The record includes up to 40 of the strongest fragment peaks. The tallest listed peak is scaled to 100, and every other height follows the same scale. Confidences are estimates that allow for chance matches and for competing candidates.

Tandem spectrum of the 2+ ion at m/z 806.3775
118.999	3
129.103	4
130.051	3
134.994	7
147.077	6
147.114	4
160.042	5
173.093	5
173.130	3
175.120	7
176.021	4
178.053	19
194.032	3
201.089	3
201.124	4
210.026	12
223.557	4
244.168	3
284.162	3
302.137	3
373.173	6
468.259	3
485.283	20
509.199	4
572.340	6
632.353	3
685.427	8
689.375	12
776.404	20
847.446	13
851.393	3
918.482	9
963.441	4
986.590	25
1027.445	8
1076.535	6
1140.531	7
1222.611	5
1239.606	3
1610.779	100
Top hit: TAEAVISDEM[Oxidation]FASPK (85%)
Modified residues: oxidation on M10; Molecular formula: C69H110N16O26S; Mass error: -5.8 ppm; Share of listed intensity explained: 14%; Bond coverage: 7 of 14; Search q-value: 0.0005; Protein's organism: Saccharomyces cerevisiae; Termini: one end was not made by the enzyme
Annotation:
1027.45: y9
1140.53: y10
1076.54: y10-CH4SO
373.17: b4
173.09: b2
129.10: y1-H2O
147.11: y1
302.14: b3
1239.61: y11
244.17: y2

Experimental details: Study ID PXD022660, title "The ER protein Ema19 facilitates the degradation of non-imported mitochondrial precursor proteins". The study covers Chlamydomonas reinhardtii and Saccharomyces cerevisiae. The sample: material: cell lysate; medium: full medium with 2% glucose; extract: GFP-Trap co-immunoprecipitation, on-bead tryptic digest. Protease for the digest: trypsin. Source instrument: Q Exactive HF. The peak lists were processed by MaxQuant, which moves fragments of known charge to their 1+ m/z.